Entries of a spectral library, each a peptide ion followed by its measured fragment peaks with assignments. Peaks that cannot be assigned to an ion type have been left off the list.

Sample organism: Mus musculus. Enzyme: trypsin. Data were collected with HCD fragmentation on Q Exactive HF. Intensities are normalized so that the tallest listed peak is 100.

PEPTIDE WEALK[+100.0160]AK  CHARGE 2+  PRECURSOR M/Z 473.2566
129.1024 100 (y1-H2O)
130.0864 76 (y1-NH3)
147.1127 72 (y1)
159.0916 94 (imm W)
201.1233 8 (y2-NH3)
218.1507 14 (y2)
288.1339 14 (a2)
316.1285 9 (b2)
413.2388 13 (internal ALK[+100.0160])
446.2617 20 (y3)
559.3477 11 (y4)
630.3831 36 (y5)
741.4137 10 (y6-H2O)
759.4247 21 (y6)
Chance of being right: 0.99

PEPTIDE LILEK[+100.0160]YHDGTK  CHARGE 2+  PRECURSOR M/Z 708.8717
102.0556 3 (imm E)
110.0716 12 (imm H)
129.1022 17 (y1-H2O)
130.0862 6 (y1-NH3)
136.0752 6 (imm Y)
147.1126 12 (y1)
199.1804 100 (a2)
215.1393 5 (internal LE-CO)
227.1751 55 (b2)
243.1338 7 (internal LE)
248.1597 5 (y2)
305.1824 17 (y3)
340.1515 2 (internal EK[+100.0160]-H2O)
340.2581 6 (b3)
356.2206 3 (internal ILE)
358.1584 2 (internal EK[+100.0160])
402.2003 3 (y4-H2O)
420.2089 28 (y4)
453.2356 2 (internal LEK[+100.0160]-H2O)
471.2447 9 (internal LEK[+100.0160])
474.7257 3 (y7++)
530.2384 5 (y8-H2O++)
539.2471 8 (y8++)
557.2666 15 (y5)
586.7809 2 (y9-H2O++)
595.7886 12 (y9++)
634.3112 2 (internal LEK[+100.0160]Y)
702.3148 4 (y6-H2O)
720.3331 13 (y6)
948.4450 11 (y7)
1059.4656 4 (y8-H2O)
1077.4883 11 (y8)
1190.5648 18 (y9)
Chance of being right: 0.99

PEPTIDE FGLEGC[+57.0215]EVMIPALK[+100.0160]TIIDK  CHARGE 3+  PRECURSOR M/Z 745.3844
104.0533 65 (imm M)
120.0810 27 (imm F)
129.1021 26 (y1-H2O)
130.0863 20 (y1-NH3)
141.1023 35 (internal PA-CO)
147.1126 36 (y1)
169.0970 50 (internal PA)
215.1389 9 (internal TI)
218.0589 9 (internal GC[+57.0215])
262.1395 61 (y2)
282.1812 20 (internal IPA)
318.1826 10 (b3)
329.0904 7 (internal EGC[+57.0215]-H2O)
342.2044 9 (internal LK[+100.0160])
347.1018 12 (internal EGC[+57.0215])
375.2221 23 (y3)
425.2391 14 (internal LK[+100.0160]T-H2O)
443.2502 14 (internal LK[+100.0160]T)
447.2234 12 (b4)
476.1433 7 (internal EGC[+57.0215]E)
488.3070 16 (y4)
510.2920 34 (internal PALK[+100.0160])
549.8239 89 (y9++)
589.3560 35 (y5)
611.3370 19 (internal PALK[+100.0160]T)
724.4243 15 (internal PALK[+100.0160]TI)
793.3196 23 (b7)
817.4644 24 (y6)
864.3953 11 (a8)
874.3767 9 (b8-H2O)
892.3865 53 (b8)
1001.5894 18 (y8)
1023.4346 26 (b9)
1098.6417 100 (y9)
1136.5151 7 (b10)
Chance of being right: 0.99

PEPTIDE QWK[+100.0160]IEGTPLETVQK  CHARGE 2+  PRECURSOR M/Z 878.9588
101.0713 8 (a1)
102.0551 6 (imm E)
129.1023 36 (y1-H2O)
130.0865 9 (y1-NH3)
147.1127 12 (y1)
159.0916 4 (imm W)
257.1599 6 (y2-H2O)
258.1442 9 (y2-NH3)
275.1707 11 (y2)
315.1444 7 (b2)
340.1876 11 (internal PLE)
374.2355 6 (y3)
471.2460 11 (internal K[+100.0160]IE)
475.2873 17 (y4)
526.2289 100 (b3-NH3)
604.3317 7 (y5)
639.3142 9 (b4-NH3)
814.4673 32 (y7)
972.5367 20 (y9)
1083.5616 8 (y10-H2O)
1101.5765 20 (y10)
1214.6620 10 (y11)
Chance of being right: 0.99

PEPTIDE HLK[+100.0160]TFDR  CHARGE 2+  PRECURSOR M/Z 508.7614
110.0715 100 (imm H)
112.0870 2 (imm R-NH3)
120.0807 5 (imm F)
158.0921 4 (y1-NH3)
175.1188 39 (y1)
221.1285 2 (internal TF-CO)
223.1550 49 (a2)
249.1234 4 (internal TF)
251.1499 38 (b2)
273.1175 3 (y2-NH3)
290.1434 1 (y2)
330.1653 1 (internal K[+100.0160]T)
342.2046 2 (internal LK[+100.0160])
437.2124 3 (y3)
443.2460 2 (internal LK[+100.0160]T)
461.2502 7 (b3-H2O)
479.2615 2 (b3)
499.7556 2 (p-H2O++)
521.2373 1 (y4-NH3)
538.2614 13 (y4)
562.2991 1 (b4-H2O)
592.2621 1 (internal K[+100.0160]TFD)
748.3599 2 (y5-H2O)
749.3519 1 (y5-NH3)
766.3721 23 (y5)
842.4025 1 (b6)
861.4387 1 (y6-H2O)
879.4562 18 (y6)
Chance of being right: 0.99

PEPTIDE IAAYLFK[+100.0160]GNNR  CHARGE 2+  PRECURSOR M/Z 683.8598
120.0810 21 (imm F)
136.0756 57 (imm Y)
157.1334 41 (a2)
175.1191 18 (y1)
185.1283 100 (b2)
256.1653 56 (b3)
391.2346 17 (a4)
419.2286 17 (b4)
460.2260 53 (y4)
688.3387 25 (y5)
835.4055 52 (y6)
948.4877 29 (y7)
1111.5522 13 (y8)
1182.5912 15 (y9)
Chance of being right: 0.99